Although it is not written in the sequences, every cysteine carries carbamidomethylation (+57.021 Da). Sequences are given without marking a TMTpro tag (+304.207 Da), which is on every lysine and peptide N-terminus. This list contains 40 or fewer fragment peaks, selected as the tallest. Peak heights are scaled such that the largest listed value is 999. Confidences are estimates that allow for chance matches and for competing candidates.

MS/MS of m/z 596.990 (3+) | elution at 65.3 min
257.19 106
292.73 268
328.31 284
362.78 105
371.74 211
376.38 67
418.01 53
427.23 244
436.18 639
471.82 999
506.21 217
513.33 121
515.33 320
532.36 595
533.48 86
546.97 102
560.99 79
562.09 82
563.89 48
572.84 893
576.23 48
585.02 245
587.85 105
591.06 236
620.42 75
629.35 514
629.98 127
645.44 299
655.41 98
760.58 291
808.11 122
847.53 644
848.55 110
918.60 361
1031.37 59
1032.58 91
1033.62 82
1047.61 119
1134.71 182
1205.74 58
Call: AHAASEASDLPLFR [0.99]
Formula: C73[13C]7H126N20[15N]2O24; Calculated monoisotopic mass: 1787.9491 Da; Protein match: Enolase (eno, A0A5P2BAX4); Residues: 121-134; Neutral mass: 1787.948 Da; Peptide ends: one end was not made by the enzyme; Order taken from the database: P11-F13
Fragment annotation: b(7)^2+ (471.82), b(9)^2+ (572.84), y(7) (847.53), b(6)^2+ (436.18), y(4) (532.36), b(10)^2+ (629.35), y(8) (918.60), b(8)^2+ (515.33), y(5) (645.44), y(6) (760.58), b(4)^2+ (328.31), b(3)^2+ (292.73), precursor-H2O^3+ (591.06), b(5)^2+ (371.74), y(10) (1134.71), b(13)^2+ (808.11), b(2) (513.33), y(9) (1047.61), y(7) iso1 (848.55), b(2)^2+ (257.19), b(4) (655.41), y(4) iso1 (533.48), b(10)-H2O^2+ (620.42), b(1) (376.38), y(11) (1205.74), b(9)-H2O^2+ (563.89)

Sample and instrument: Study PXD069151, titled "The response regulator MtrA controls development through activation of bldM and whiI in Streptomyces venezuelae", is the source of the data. The sample was sourced from Streptomyces venezuelae. Sample details: strain: NRRL B-65442; material: mycelium from agar colonies; time: 5 days; mixed channels: wild type and mtrA deletion, each on MYM agar and R2YE agar; genome: NZ_CP018074.1. The proteins had been digested by trypsin. Peptides were fragmented with CID and the spectra were recorded on Orbitrap Eclipse. Low-resolution MS/MS; allow 0.5 m/z on fragment masses.